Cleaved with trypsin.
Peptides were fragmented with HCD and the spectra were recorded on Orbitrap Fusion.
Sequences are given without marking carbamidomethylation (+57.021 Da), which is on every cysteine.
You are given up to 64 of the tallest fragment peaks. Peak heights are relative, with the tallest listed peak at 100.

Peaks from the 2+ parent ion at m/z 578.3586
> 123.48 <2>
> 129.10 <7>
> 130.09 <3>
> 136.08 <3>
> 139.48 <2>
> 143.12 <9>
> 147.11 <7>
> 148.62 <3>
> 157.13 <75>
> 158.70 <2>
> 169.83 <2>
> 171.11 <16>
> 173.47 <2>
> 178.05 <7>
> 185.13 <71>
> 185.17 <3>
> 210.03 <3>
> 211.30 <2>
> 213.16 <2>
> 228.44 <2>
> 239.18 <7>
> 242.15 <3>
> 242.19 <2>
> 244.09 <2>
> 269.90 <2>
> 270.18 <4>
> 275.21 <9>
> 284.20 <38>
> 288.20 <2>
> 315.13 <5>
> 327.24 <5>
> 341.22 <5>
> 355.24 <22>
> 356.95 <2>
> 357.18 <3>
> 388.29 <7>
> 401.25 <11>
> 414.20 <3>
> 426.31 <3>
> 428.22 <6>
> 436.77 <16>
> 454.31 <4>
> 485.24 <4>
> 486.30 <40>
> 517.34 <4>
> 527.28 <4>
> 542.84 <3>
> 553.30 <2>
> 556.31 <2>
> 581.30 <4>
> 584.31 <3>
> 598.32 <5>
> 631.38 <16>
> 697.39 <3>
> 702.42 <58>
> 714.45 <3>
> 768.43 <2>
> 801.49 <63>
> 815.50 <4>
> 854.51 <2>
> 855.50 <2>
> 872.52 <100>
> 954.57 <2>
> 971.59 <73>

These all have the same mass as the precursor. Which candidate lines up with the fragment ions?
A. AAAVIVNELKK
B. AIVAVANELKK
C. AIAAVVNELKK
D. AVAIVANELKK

The answer is B.

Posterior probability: 0.99
Peak assignments:
y1+ +K: 147.11
y2+ +K: 275.21
y3+ +L: 388.29
y4+ +E: 517.34
y5+ +N: 631.38
y6+ +A: 702.42
y7+ +V: 801.49
y7++: 401.25
y8+ +A: 872.52
y8++: 436.77
y9+ +V: 971.59
y9++: 486.30
y10++ +I: 542.84
b2+ +AI: 185.13
b3+ +V: 284.20
b4+ +A: 355.24
b5+ +V: 454.31
b8+ +ANE: 768.43
y1-H2O+: 129.10
y1-NH3+: 130.09
y8-H2O+: 854.51
y8-NH3+: 855.50
y9-NH3+: 954.57
a2+: 157.13
a4+: 327.24
a5+: 426.31
internal VA-CO: 143.12
internal VA: 171.11
internal IV-CO: 185.17
internal IV: 213.16
internal AVA: 242.15
internal LK: 242.19
internal NE: 244.09
internal VAV: 270.18
internal ANE: 315.13
internal VAVA: 341.22
internal NEL: 357.18
internal VANE: 414.20
internal ANEL: 428.22